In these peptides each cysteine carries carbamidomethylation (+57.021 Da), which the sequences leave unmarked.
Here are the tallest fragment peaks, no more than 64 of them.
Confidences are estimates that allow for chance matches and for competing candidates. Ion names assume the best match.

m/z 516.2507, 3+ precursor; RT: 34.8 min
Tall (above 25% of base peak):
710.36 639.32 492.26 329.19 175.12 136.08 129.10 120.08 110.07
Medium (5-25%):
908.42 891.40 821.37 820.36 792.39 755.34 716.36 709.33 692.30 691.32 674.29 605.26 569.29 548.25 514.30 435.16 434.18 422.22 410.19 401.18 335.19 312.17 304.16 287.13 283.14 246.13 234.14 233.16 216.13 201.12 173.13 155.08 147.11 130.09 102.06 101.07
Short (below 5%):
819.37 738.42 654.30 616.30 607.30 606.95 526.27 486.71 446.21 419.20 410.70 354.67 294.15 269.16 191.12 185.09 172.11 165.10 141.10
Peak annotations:
m/z 175.12: y(1)
m/z 329.19: y(3)
m/z 165.10: y(3)^2
m/z 492.26: y(4)
m/z 639.32: y(5)
m/z 710.36: y(6)
m/z 709.33: b(7)
m/z 419.20: b(8)^2
m/z 908.42: b(9)
m/z 312.17: y(3)-NH3
m/z 434.18: b(4)-H2O
m/z 435.16: b(4)-NH3
m/z 548.25: b(5)-NH3
m/z 691.32: b(7)-H2O
m/z 692.30: b(7)-NH3
m/z 819.37: b(8)-H2O
m/z 820.36: b(8)-NH3
m/z 410.19: b(8)-H2O^2
m/z 891.40: b(9)-NH3
m/z 101.07: a(1)
m/z 172.11: a(2)
m/z 287.13: a(3)
m/z 155.08: PG internal
m/z 110.07: H immonium
m/z 120.08: F immonium
m/z 136.08: Y immonium
Proposed peptide: QADHLGSQAFYPGR (prob. 0.99)
Mods: none
Formula: C68H99N21O21
Calculated mass: 1545.7324 Da
Cleavages seen: 6 of 13
Source protein: Phospholipid scramblase 2 (PLSCR2, Q9NRY7)
Residues: 32-45

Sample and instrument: Species: Homo sapiens. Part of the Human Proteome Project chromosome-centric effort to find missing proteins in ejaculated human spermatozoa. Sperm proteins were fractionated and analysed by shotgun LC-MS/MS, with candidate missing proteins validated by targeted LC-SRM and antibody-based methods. Conditions of this sample: material: ejaculated spermatozoa. Protease used: trypsin. Fragmented using HCD.